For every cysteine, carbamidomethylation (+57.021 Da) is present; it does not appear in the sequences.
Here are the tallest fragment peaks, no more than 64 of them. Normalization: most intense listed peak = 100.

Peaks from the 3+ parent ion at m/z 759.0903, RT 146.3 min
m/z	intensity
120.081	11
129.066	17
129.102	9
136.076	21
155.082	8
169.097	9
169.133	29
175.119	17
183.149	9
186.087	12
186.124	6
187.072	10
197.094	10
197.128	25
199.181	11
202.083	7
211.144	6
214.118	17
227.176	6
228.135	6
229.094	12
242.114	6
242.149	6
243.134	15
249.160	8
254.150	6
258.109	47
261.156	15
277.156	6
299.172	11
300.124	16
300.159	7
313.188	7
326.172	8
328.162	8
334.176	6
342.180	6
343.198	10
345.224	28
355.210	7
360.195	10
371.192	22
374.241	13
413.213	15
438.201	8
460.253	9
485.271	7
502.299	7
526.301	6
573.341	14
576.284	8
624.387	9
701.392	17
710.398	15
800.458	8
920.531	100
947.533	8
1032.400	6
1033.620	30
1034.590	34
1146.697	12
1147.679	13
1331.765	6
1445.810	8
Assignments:
mz,ion
175.119,y1 +R
345.224,y3 +AV
460.253,y4 +D
573.341,y5 +L
710.398,y6 +H
920.531,y8 +PL
1033.620,y9 +I
1146.697,y10 +I
1331.765,y12 +NA
1445.810,y13 +N
214.118,b2 +VN
197.094,b2-17
438.201,b5-17
186.124,a2
242.114,internal-SGP
254.150,internal-GPV
299.172,internal-NAI
342.180,internal-INN
413.213,internal-INNA
136.076,Y immonium
Leading candidate: VNSGPVYINNAIIPLHLDAVR
Est. probability: 0.99
Modifications: none | Monoisotopic mass: 2274.2485 Da | Mass error: +0.3 ppm | Share of listed intensity explained: 40% | Bonds covered: 11 of 20 | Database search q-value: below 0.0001 | Taxon: Proteus mirabilis | Neutral mass: 2274.249 Da | Residues the ladder does not order: V1-N2, S3-I8, N10-A11, P14-L15, A19-V20
Probably mixed in: AGELISFVAQQIGGK (2+, m/z 759.42): b2 129.066, b3 258.109, y3 261.156, b4 371.192, y4 374.241, y5 502.299, y7 701.392, y8 800.458, y9 947.533

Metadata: Organisms in this study: Candida albicans and Proteus mirabilis HI4320. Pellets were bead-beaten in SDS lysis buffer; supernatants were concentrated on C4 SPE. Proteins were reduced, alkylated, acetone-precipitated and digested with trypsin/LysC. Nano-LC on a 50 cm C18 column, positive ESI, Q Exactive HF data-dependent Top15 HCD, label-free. Recorded for this sample: strain: HI4320; medium: KBM cell culture medium; treatment: none (unconditioned medium); time: 5 h. Enzyme used for proteolysis: trypsin. MS instrument: Q Exactive HF.